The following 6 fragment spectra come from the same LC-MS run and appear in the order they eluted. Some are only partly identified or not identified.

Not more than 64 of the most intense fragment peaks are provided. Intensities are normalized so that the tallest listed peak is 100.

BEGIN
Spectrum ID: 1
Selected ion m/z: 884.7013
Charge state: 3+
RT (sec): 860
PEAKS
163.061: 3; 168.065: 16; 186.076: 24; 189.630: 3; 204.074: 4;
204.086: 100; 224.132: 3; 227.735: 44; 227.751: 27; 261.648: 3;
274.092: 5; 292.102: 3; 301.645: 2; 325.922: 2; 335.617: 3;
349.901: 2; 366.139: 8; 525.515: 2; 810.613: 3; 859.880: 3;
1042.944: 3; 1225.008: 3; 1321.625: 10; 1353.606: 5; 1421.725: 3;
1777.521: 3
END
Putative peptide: unassigned

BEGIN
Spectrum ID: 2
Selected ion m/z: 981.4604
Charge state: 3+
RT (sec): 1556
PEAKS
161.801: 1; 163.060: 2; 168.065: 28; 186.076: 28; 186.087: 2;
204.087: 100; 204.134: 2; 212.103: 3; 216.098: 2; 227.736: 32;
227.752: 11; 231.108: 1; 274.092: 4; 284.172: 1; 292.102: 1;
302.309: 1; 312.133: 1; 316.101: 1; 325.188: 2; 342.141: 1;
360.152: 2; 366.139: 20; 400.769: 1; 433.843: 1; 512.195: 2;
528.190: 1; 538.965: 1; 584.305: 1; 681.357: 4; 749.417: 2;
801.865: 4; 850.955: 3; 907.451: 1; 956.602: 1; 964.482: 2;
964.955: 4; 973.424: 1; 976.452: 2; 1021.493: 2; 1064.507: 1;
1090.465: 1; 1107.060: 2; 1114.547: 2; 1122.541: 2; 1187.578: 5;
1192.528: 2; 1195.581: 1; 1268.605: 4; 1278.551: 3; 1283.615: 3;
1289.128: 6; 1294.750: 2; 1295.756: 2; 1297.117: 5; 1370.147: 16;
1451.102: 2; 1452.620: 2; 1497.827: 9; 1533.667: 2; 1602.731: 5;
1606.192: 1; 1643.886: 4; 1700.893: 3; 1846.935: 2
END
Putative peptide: unassigned
A peptide near this m/z would explain some peaks: GPGAAAGGGSGPGVAGAGNAGC[+57.0215]TATGGPEPPDAGPK (3+), giving 212.103 = b3+; 584.305 = y6+; 681.357 = y7+; 907.451 = y9+; 1021.493 = y11+; 1064.507 = b15+; 1122.541 = y12+

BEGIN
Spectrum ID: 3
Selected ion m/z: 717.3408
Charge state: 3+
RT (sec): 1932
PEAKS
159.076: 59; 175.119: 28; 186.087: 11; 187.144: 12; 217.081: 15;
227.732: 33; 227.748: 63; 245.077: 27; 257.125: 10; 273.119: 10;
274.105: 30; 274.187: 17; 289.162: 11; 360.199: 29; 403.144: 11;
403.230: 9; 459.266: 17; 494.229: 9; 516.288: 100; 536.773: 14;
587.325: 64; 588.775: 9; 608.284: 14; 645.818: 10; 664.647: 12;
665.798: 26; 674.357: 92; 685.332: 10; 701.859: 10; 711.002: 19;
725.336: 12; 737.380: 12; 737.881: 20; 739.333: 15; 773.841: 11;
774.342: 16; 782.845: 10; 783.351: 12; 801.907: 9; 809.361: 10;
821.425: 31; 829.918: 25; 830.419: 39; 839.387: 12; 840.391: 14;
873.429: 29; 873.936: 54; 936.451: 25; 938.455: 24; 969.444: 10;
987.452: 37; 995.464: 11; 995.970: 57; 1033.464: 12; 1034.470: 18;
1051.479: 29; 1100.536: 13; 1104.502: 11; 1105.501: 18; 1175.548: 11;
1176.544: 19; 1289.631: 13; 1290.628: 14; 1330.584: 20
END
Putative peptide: unidentified
A peptide near this m/z would explain some peaks: SADESGQALLAAGHYASDEVR (3+), giving 159.076 = b2+; 175.119 = y1+; 274.105 = b3+; 274.187 = y2+; 403.144 = b4+; 403.230 = y3+; 839.387 = y7+; 1033.464 = y9+; 1104.502 = y10+; 1175.548 = y11+

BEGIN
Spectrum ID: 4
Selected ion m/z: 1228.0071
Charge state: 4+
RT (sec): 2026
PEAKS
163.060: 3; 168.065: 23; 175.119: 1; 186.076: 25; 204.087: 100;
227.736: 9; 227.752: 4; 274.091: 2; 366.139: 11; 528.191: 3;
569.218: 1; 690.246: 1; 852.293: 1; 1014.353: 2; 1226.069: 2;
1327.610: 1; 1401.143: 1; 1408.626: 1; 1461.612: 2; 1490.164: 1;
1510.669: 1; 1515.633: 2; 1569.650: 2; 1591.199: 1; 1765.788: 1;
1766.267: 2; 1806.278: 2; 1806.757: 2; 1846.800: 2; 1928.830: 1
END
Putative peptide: no peptide assigned

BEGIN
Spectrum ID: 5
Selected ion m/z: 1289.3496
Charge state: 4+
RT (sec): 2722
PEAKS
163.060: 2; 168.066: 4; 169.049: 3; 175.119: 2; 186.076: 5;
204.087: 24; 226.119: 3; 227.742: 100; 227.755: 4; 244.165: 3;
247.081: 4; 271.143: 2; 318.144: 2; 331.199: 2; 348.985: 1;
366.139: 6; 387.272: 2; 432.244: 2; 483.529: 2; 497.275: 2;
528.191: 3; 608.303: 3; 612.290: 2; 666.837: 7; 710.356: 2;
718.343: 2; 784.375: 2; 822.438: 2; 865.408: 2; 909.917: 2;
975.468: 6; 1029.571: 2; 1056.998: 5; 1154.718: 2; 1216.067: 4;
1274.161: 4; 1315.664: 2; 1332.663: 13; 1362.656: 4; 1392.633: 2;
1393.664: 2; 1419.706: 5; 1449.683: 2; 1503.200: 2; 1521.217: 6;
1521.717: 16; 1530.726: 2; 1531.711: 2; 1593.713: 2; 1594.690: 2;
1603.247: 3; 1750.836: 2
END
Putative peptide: no confident match

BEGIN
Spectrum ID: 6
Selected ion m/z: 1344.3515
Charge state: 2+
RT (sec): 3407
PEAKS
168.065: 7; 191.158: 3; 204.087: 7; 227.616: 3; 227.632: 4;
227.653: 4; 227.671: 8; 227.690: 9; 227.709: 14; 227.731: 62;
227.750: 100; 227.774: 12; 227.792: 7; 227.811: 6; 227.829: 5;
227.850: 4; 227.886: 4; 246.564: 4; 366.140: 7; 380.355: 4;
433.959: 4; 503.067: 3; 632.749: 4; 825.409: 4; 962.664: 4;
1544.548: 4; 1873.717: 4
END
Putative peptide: unknown

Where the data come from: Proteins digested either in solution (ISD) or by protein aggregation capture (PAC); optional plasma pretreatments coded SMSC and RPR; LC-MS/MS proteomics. The sample was digested using trypsin. Note that fragmentation was by HCD.